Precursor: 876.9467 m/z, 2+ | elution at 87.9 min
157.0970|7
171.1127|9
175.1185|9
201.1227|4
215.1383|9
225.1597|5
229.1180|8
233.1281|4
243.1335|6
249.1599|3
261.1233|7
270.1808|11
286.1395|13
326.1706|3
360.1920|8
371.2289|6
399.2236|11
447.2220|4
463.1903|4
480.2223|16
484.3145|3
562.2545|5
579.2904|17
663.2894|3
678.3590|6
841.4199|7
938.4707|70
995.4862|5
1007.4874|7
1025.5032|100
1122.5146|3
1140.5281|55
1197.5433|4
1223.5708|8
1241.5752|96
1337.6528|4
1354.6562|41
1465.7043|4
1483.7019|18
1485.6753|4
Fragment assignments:
157.0970 → internal GV
171.1127 → b_2
175.1185 → y_1
201.1227 → internal VE-CO
215.1383 → internal LT
229.1180 → internal VE
233.1281 → internal PY-CO
243.1335 → internal EL
261.1233 → internal PY
270.1808 → b_3
286.1395 → internal GVE
360.1920 → internal PYV
371.2289 → a_4
399.2236 → b_4
447.2220 → internal SPYV
463.1903 → y_4-NH3
480.2223 → y_4
579.2904 → y_5
678.3590 → y_6
841.4199 → y_7
938.4707 → y_8
1007.4874 → y_9-H2O
1025.5032 → y_9
1122.5146 → y_10-H2O
1140.5281 → y_10
1223.5708 → y_11-H2O
1241.5752 → y_11
1337.6528 → y_12-NH3
1354.6562 → y_12
1465.7043 → y_13-H2O
1483.7019 → y_13
Sequence: LGVELTDSPYVVSSMR, secure
Calculated mass: 1751.8764 Da | Precursor mass error: +1.4 ppm | Explained intensity: 94% | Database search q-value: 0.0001 | Observed mass: 1751.879 Da | Stretches of unproven order: L1-G2, S13-M15

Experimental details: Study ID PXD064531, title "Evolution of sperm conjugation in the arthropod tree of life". Proteins were cut into peptides with trypsin. Note that the instrument was Orbitrap Fusion Lumos.